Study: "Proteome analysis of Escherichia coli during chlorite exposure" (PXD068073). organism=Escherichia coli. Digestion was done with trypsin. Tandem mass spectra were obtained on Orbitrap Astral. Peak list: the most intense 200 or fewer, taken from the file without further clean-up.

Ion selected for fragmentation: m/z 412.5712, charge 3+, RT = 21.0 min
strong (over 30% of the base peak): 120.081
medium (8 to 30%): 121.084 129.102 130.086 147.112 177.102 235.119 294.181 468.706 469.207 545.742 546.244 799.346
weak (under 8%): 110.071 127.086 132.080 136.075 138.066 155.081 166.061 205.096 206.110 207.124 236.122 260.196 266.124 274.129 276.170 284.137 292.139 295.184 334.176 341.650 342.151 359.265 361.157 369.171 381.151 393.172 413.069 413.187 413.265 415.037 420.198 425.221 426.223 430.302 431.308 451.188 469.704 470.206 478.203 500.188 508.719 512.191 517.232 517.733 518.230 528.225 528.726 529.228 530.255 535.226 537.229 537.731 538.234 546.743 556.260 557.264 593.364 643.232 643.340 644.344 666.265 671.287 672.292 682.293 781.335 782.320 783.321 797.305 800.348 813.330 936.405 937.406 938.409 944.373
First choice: KQTGDLYAVLK
Estimated confidence: high
PTMs: none; Formula: C56H94N14O17; Calculated monoisotopic mass: 1234.6921 Da; Error: -0.3 ppm; Backbone bonds with an ion: 6 of 10; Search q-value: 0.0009; From protein: Curved DNA-binding protein (cbpA, Q7AFV7); Location: 262-272
Identified fragments: y(1) +K at 147.112, y(2) +L at 260.196, y(3) +V at 359.265, y(4) +A at 430.302, y(5) +Y at 593.364, b(5) at 530.255, b(6) +L at 643.340, y(1)-18 at 129.102, y(1)-17 at 130.086, b(2)-18^2+ at 120.081, internal YAV at 334.176, imm. Y at 136.075, y(4) 13C at 431.308
Further peaks fit a co-eluting peptide: FGPHQDMMFK (3+, m/z 413.19): b(2) at 205.096, y(2) at 294.181, y(3) at 425.221, y(4) at 556.260, y(5) at 671.287, b(6) at 682.293, y(6) at 799.346, b(7) at 813.330, y(7) at 936.405, b(8) at 944.373